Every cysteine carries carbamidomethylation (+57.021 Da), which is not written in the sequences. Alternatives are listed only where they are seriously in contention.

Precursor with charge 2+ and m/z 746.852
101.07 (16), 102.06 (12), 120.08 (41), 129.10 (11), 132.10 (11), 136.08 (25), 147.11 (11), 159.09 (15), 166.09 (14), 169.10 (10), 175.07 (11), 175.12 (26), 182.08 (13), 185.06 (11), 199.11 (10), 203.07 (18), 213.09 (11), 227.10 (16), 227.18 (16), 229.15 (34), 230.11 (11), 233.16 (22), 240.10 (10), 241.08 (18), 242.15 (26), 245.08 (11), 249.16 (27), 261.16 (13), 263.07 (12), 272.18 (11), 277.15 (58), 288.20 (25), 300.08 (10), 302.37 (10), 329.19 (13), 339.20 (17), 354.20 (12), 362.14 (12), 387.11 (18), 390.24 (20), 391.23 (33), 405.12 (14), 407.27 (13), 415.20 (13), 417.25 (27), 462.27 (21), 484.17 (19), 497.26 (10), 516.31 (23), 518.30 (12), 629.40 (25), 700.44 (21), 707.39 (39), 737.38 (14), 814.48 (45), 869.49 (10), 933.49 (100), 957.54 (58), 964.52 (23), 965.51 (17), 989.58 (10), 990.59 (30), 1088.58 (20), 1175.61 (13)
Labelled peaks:
- y1, 175.12
- y2, 288.20
- y3, 417.25
- y4, 516.31
- y5, 629.40
- y6, 700.44
- y7, 814.48
- y8, 957.54
- y9, 1088.58
- y10, 1175.61
- b2, 203.07
- b4, 405.12
- b2-H2O, 185.06
- b3-H2O, 300.08
- b4-H2O, 387.11
- a2, 175.07
- internal SME(me), 362.14
- E immonium, 102.06
Peptide: DSDSME(me)NALVELR [probable]
Mods: methylation on E6 | Elemental formula: C60H101N17O25S | Theoretical neutral mass: 1491.6875 Da | Explained intensity: 30% | Neutral mass: 1491.689 Da

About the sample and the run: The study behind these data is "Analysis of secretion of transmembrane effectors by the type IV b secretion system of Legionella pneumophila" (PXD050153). The sample originates from Legionella pneumophila. Digestion enzyme: trypsin. Mass spectrometer: Q Exactive. Fragmentation method: HCD.